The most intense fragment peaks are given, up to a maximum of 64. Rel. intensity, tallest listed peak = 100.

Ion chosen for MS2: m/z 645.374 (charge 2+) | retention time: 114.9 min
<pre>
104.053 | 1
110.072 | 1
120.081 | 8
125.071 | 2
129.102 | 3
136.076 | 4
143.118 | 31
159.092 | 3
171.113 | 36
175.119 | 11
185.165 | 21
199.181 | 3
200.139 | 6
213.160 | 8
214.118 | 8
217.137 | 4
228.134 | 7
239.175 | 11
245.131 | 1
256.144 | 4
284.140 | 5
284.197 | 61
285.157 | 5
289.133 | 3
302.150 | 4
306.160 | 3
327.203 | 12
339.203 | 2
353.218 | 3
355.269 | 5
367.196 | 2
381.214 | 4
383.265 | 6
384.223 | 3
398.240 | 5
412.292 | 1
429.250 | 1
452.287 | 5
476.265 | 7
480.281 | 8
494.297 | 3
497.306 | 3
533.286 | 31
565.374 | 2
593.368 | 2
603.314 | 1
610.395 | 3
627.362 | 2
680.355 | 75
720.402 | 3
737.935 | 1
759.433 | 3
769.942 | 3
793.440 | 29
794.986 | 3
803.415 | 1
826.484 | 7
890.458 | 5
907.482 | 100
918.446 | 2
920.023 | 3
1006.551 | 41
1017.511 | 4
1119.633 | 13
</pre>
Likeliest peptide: GILVNIFGGIMR (very high, 99%)
Mods: none
Elemental formula: C59H100N16O14S
Theoretical neutral mass: 1288.7326 Da
Bonds covered: 9 of 11
Precursor neutral mass: 1288.733 Da
Peak annotations: 175.119 [y1], 306.160 [y2], 476.265 [y4], 533.286 [y5], 680.355 [y6], 793.440 [y7], 907.482 [y8], 1006.551 [y9], 1119.633 [y10], 171.113 [b2], 284.197 [b3], 383.265 [b4], 497.306 [b5], 610.395 [b6], 289.133 [y2-NH3], 890.458 [y8-NH3], 480.281 [b5-NH3], 593.368 [b6-NH3], 143.118 [a2], 355.269 [a4], 185.165 [internal-LV-CO], 200.139 [internal-NI-CO], 213.160 [internal-LV], 214.118 [internal-VN], 217.137 [internal-IM-CO], 228.134 [internal-NI], 245.131 [internal-IM], 327.203 [internal-LVN], 104.053 [M immonium], 120.081 [F immonium]

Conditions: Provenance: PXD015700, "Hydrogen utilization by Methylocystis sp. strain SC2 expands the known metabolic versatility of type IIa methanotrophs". Species sampled: Methylocystis hydrogenophila. Experimental condition: strain: SC2; material: cells. Digestion was done with trypsin. Acquired on Q Exactive.